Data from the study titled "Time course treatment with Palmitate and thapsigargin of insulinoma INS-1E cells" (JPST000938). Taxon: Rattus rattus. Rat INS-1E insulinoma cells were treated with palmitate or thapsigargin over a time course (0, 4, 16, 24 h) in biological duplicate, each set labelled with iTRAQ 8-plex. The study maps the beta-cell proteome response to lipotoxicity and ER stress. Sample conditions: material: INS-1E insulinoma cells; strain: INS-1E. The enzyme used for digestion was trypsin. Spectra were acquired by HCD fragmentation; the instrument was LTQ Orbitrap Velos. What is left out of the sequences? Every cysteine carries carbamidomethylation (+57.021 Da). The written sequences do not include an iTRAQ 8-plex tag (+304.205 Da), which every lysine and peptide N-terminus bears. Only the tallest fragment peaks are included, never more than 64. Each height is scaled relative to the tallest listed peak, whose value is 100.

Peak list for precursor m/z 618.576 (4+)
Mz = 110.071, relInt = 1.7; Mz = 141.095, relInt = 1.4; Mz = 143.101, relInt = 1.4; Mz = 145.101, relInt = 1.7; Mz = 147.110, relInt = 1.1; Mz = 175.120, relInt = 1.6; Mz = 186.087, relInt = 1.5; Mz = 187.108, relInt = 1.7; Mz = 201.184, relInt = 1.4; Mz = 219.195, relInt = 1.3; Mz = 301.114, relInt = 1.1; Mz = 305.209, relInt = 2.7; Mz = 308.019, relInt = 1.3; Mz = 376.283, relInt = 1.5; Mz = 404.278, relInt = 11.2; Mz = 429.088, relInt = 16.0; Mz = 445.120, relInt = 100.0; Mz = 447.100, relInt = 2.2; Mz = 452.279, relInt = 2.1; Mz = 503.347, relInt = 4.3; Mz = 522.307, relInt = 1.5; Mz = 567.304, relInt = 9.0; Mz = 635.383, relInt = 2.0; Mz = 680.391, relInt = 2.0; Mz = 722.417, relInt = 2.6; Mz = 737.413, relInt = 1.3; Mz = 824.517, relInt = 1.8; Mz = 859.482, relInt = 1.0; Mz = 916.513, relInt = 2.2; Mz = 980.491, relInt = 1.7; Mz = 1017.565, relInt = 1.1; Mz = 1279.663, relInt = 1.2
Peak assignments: {"y1 +R": 175.120, "y4 +ALY": 522.307, "y5 +L": 635.383, "y6 +S": 722.417, "y7 +H": 859.482, "y8 +G": 916.513, "y9 +T": 1017.565, "y11 +DF": 1279.663, "b1 +F": 452.279, "b2 +D": 567.304, "b3 +L": 680.391, "b4 +G": 737.413, "b6 +QD": 980.491, "immonium H": 110.071, "tag ion": 305.209}
Hits:
1. FDLGQDVIDFTGHSLALYR	confident
Modifications: only the fixed ones
Molecular formula: C106[13C]7H171N28[15N]O33
Bond coverage: 13 of 18
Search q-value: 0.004
From protein: Rab GDP dissociation inhibitor beta (Gdi2, P50399)
Protein positions: 175-193
Residues whose order the peaks leave open: Q5-D6, V7-I8, D9-F10, A16-Y18